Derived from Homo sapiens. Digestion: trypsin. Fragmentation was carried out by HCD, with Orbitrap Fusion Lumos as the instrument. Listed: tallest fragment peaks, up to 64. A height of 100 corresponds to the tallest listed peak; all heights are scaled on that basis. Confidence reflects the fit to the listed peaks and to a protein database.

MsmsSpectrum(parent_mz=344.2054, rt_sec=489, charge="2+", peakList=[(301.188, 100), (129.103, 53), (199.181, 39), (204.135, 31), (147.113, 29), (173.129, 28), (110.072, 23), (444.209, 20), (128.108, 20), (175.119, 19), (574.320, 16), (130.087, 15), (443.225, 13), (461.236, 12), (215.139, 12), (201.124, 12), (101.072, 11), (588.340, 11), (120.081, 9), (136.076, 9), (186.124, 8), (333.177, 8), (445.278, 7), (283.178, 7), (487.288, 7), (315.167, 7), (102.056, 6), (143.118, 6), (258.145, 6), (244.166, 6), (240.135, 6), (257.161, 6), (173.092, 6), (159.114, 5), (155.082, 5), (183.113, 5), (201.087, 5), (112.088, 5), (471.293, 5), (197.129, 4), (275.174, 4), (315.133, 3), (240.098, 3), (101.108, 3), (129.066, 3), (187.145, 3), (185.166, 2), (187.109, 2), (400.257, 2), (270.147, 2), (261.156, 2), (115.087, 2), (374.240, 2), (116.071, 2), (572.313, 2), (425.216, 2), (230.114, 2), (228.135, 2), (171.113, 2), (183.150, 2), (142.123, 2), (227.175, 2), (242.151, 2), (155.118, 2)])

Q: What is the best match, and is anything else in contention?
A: VTSVPGK - 99%

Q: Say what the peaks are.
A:
301.188 y3
129.103 y1-H2O
204.135 y2
147.113 y1
173.129 a2
130.087 y1-NH3
201.124 b2
588.340 y6
186.124 y2-H2O
283.178 y3-H2O
487.288 y5
183.113 b2-H2O
101.108 Imm-K
187.109 y2-NH3
400.257 y4
270.147 b3-H2O

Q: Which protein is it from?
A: Zinc finger CCCH domain-containing protein 18 (ZC3H18, Q86VM9), residues 902 to 908.